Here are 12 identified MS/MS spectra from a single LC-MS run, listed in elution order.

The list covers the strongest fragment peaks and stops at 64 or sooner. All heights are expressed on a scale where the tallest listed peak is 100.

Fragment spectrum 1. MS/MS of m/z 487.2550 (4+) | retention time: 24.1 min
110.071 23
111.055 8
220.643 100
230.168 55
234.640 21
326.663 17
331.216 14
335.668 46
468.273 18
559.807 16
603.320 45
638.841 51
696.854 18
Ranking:
1. (+229.16)-THSDASSEQQNRK(+229.16) - 0.90
Fragment ions:
mz,ion
559.807,y7²⁺
603.320,y8²⁺
638.841,y9²⁺
331.216,b1
468.273,b2
234.640,b2²⁺
335.668,b4²⁺
326.663,b4-H2O²⁺
110.071,H immonium
230.168,cleaved tag

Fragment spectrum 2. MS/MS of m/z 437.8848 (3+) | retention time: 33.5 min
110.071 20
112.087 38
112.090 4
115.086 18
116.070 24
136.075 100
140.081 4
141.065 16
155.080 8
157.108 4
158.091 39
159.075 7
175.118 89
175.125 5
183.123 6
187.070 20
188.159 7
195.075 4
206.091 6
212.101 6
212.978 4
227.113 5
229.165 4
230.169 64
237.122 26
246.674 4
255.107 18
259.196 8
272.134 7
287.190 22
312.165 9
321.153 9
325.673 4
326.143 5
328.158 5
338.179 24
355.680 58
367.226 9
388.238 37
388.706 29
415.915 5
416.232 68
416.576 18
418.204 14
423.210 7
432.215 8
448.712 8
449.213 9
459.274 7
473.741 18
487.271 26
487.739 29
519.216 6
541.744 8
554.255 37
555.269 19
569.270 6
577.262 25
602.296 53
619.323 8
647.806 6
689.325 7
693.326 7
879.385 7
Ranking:
1. (+229.16)-GEADRDTYR - 0.99
Fragment ions:
mz,ion
175.118,y1
338.179,y2
554.255,y4
355.680,y5²⁺
448.712,y7²⁺
287.190,b1
416.232,b2
487.271,b3
602.296,b4
487.739,b7²⁺
569.270,b8²⁺
157.108,y1-H2O
158.091,y1-NH3
321.153,y2-NH3
693.326,y5-NH3
879.385,y7-NH3
259.196,a1
388.238,a2
459.274,a3
159.075,internal AD-CO
187.070,internal AD
272.134,internal DR
112.087,R-NH3 immonium
136.075,Y immonium
230.169,cleaved tag

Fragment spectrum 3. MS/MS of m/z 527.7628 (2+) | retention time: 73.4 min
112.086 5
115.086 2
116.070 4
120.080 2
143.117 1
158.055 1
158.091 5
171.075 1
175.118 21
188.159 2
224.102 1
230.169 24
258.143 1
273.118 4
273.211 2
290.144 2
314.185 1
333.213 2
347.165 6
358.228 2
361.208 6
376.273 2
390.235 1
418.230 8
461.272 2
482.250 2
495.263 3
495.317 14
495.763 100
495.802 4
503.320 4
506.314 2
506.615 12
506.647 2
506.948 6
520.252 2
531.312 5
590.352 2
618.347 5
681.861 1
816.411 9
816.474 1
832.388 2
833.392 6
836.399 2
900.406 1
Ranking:
1. (+229.16)-MGLSM(+15.99)DR - 0.99
Fragment ions:
mz,ion
175.118,y1
290.144,y2
361.208,b1
418.230,b2
531.312,b3
618.347,b4
158.091,y1-NH3
273.118,y2-NH3
816.411,b6-CH4SO
333.213,a1
390.235,a2
503.320,a3
590.352,a4
495.763,precursor-CH4SO²⁺
258.143,internal GLS
112.086,R-NH3 immonium
230.169,cleaved tag

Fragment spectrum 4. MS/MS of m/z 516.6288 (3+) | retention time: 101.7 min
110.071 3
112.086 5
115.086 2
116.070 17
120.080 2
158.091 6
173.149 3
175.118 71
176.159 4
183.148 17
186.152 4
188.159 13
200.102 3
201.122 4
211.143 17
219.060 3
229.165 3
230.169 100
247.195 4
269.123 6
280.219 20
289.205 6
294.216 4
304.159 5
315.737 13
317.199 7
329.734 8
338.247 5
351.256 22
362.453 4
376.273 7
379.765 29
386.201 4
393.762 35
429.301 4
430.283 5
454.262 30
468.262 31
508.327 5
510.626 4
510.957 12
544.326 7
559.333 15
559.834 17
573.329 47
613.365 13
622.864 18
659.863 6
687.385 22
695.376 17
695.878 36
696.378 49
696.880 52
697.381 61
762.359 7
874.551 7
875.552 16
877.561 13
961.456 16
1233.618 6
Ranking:
1. (+229.16)-K(+229.16)AQC(+45.99)PIVER - 0.99
Fragment ions:
mz,ion
175.118,y1
304.159,y2
613.365,y5
762.359,y6
961.456,y8
294.216,b1²⁺
329.734,b2²⁺
393.762,b3²⁺
468.262,b4²⁺
573.329,b6²⁺
622.864,b7²⁺
687.385,b8²⁺
158.091,y1-NH3
386.201,y3-NH3
510.626,precursor-H2O³⁺
510.957,precursor-NH3³⁺
112.086,R-NH3 immonium
230.169,cleaved tag

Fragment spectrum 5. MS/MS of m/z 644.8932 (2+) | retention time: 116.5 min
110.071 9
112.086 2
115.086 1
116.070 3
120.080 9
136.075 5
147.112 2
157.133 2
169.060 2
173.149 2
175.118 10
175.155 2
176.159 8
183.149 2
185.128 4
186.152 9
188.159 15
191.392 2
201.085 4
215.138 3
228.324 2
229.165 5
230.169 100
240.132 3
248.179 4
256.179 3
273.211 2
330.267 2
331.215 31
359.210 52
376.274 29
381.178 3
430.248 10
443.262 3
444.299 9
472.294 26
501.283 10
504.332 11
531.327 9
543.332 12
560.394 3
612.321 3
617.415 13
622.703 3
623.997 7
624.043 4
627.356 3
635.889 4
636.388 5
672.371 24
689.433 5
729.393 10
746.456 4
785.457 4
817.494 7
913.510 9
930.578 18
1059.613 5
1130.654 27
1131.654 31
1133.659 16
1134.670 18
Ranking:
1. (+229.16)-EIAELQK(+229.16) - 0.99
Fragment ions:
mz,ion
376.274,y1
504.332,y2
617.415,y3
746.456,y4
817.494,y5
930.578,y6
359.210,b1
472.294,b2
543.332,b3
672.371,b4
785.457,b5
913.510,b6
331.215,a1
444.299,a2
635.889,precursor-H2O²⁺
230.169,cleaved tag
636.388,precursor-H2O²⁺ 13C
Another precursor seems to contribute: (+229.16)-EAAVEALK(+229.16)/2 at m/z 644.89, with b2 430.248, b3 501.283, y3 560.394, y4 689.433, b5 729.393

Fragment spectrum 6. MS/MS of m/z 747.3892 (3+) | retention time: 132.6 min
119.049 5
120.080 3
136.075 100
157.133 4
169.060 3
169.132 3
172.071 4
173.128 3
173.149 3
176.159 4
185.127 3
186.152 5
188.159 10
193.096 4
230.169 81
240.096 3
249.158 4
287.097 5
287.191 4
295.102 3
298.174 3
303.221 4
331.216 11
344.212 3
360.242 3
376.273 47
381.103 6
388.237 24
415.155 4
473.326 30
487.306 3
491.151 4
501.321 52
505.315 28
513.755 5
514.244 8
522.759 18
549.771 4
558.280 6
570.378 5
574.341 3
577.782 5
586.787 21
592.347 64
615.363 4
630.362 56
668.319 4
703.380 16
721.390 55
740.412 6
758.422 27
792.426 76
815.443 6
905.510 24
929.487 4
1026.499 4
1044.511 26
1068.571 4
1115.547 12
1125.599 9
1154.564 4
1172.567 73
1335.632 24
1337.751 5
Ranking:
1. (+229.16)-TGLEQGNDAGYLAESEK(+229.16) - 0.90
Fragment ions:
mz,ion
376.273,y1
505.315,y2
592.347,y3
721.390,y4
792.426,y5
905.510,y6
1068.571,y7
1125.599,y8
331.216,b1
388.237,b2
501.321,b3
630.362,b4
758.422,b5
815.443,b6
929.487,b7
1044.511,b8
1115.547,b9
1172.567,b10
1335.632,b11
487.306,y2-H2O
574.341,y3-H2O
703.380,y4-H2O
740.412,b5-H2O
1026.499,b8-H2O
1154.564,b10-H2O
303.221,a1
360.242,a2
473.326,a3
157.133,internal LA-CO
172.071,internal GN
185.127,internal LA
287.097,internal GND
415.155,internal QGND
136.075,Y immonium
230.169,cleaved tag

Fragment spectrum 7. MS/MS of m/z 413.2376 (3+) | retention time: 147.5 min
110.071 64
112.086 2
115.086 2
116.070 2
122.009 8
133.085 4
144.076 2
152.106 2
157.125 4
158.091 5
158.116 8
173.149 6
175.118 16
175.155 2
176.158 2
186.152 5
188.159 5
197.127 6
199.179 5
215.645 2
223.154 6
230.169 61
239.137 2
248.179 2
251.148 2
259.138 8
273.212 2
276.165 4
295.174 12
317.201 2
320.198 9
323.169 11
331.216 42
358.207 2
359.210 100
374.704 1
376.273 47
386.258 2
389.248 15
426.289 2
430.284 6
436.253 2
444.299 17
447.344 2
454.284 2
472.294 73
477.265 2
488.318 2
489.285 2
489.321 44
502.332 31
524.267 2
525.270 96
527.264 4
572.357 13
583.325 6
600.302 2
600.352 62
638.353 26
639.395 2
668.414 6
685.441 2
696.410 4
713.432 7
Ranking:
1. (+229.16)-EAVAIC(+45.99)K(+229.16) - 0.85
2. another sequence or form - 0.15
Fragment ions:
mz,ion
376.273,y1
525.270,y2
638.353,y3
359.210,b1
600.352,b4
713.432,b5
331.216,a1
572.357,a4
685.441,a5
230.169,cleaved tag

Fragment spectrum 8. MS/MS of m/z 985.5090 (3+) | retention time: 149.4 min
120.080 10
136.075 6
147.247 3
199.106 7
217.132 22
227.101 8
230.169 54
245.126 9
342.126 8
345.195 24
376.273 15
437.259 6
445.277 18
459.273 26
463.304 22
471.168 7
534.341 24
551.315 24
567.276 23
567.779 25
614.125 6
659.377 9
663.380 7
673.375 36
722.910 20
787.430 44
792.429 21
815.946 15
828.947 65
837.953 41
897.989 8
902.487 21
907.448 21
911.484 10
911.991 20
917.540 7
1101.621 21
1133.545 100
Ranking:
1. (+229.16)-DK(+229.16)NTPSPFVETFPEDEEASK(+229.16) - 0.99
Fragment ions:
mz,ion
376.273,y1
463.304,y2
534.341,y3
663.380,y4
792.429,y5
907.448,y6
1133.545,y8
567.276,y8²⁺
345.195,b1
917.540,b4
459.273,b4²⁺
1101.621,b6
551.315,b6²⁺
673.375,b8²⁺
722.910,b9²⁺
787.430,b10²⁺
837.953,b11²⁺
911.484,b12²⁺
828.947,b11-H2O²⁺
902.487,b12-H2O²⁺
199.106,internal TP
217.132,internal PF-CO
227.101,internal PE
245.126,internal PF
342.126,internal PED
471.168,internal PEDE
120.080,F immonium
230.169,cleaved tag
567.779,y8²⁺ 13C
911.991,b12²⁺ 13C

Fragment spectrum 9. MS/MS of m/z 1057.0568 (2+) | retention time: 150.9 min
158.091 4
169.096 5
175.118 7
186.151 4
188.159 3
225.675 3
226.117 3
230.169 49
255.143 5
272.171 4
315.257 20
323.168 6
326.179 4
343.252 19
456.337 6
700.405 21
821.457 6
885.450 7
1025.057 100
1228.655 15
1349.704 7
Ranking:
1. (+229.16)-ILEDQESALPAAM(+15.99)VQPR - 0.90
Fragment ions:
mz,ion
175.118,y1
272.171,y2
885.450,y8
343.252,b1
456.337,b2
700.405,b4
1228.655,b9
158.091,y1-NH3
255.143,y2-NH3
821.457,y8-CH4SO
1349.704,y13-CH4SO
315.257,a1
1025.057,precursor-CH4SO²⁺
230.169,cleaved tag

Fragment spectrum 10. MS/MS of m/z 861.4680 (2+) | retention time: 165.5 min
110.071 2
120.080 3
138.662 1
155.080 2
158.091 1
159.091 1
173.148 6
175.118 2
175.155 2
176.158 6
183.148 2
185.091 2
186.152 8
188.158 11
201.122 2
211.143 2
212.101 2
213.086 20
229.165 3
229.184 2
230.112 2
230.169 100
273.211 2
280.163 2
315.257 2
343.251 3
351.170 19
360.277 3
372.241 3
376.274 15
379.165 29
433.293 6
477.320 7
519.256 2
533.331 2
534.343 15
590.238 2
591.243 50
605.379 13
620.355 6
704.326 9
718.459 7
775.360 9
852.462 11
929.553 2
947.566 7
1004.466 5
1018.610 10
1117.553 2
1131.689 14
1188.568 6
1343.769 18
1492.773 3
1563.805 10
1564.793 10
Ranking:
1. (+229.16)-C(+45.99)PDIATQLAGTK(+229.16) - 0.99
Fragment ions:
mz,ion
376.274,y1
477.320,y2
534.343,y3
605.379,y4
718.459,y5
947.566,y7
1018.610,y8
1131.689,y9
1343.769,y11
379.165,b1
591.243,b3
704.326,b4
775.360,b5
1004.466,b7
1117.553,b8
929.553,y7-H2O
351.170,a1
852.462,precursor-H2O²⁺
185.091,internal PD-CO
212.101,internal TQ-H2O
213.086,internal PD
230.112,internal TQ
230.169,cleaved tag

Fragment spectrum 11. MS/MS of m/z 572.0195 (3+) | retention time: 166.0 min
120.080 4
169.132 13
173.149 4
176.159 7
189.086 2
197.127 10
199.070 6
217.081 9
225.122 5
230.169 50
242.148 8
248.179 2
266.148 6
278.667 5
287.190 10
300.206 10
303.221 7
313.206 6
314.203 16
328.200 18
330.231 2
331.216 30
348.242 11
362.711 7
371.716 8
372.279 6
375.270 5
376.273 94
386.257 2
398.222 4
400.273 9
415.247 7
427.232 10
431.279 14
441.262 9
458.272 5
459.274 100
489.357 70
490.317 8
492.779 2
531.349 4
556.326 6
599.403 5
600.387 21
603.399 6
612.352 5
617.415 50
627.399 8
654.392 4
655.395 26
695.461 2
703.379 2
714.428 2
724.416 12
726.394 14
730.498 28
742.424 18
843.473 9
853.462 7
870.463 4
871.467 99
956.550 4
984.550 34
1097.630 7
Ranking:
1. (+229.16)-TQPVSEILQLK(+229.16) - 0.99
Fragment ions:
mz,ion
376.273,y1
489.357,y2
617.415,y3
730.498,y4
331.216,b1
459.274,b2
556.326,b3
655.395,b4
742.424,b5
871.467,b6
984.550,b7
1097.630,b8
599.403,y3-H2O
600.387,y3-NH3
441.262,b2-H2O
724.416,b5-H2O
853.462,b6-H2O
303.221,a1
431.279,a2
627.399,a4
714.428,a5
843.473,a6
956.550,a7
169.132,internal PV-CO
189.086,internal SE-CO
197.127,internal PV
199.070,internal SE-H2O
217.081,internal SE
242.148,internal LQ
230.169,cleaved tag

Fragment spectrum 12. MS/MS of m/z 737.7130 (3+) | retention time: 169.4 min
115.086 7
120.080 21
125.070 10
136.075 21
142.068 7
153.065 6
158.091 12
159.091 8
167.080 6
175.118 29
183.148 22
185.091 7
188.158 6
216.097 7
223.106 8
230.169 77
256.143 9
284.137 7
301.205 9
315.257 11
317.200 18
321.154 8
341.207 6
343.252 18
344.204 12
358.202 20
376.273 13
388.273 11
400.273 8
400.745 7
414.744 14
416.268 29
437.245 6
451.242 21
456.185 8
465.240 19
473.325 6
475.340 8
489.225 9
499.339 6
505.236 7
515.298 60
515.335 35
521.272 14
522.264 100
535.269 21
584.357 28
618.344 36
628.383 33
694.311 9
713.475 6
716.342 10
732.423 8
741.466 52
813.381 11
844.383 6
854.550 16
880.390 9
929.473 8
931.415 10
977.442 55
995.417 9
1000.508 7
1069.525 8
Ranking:
1. (+229.16)-LGDLLISQFSGSNAEQM(+15.99)R - 0.90
Fragment ions:
mz,ion
175.118,y1
995.417,y9
343.252,b1
400.273,b2
515.298,b3
628.383,b4
741.466,b5
854.550,b6
158.091,y1-NH3
153.065,y2-NH3²⁺
844.383,y8-CH4SO
931.415,y9-CH4SO
315.257,a1
713.475,a5
120.080,F immonium
230.169,cleaved tag

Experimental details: Species listed for the study: Mus musculus and Rattus norvegicus. The protein sample was treated with trypsin for digestion. The instrument used was Q Exactive HF.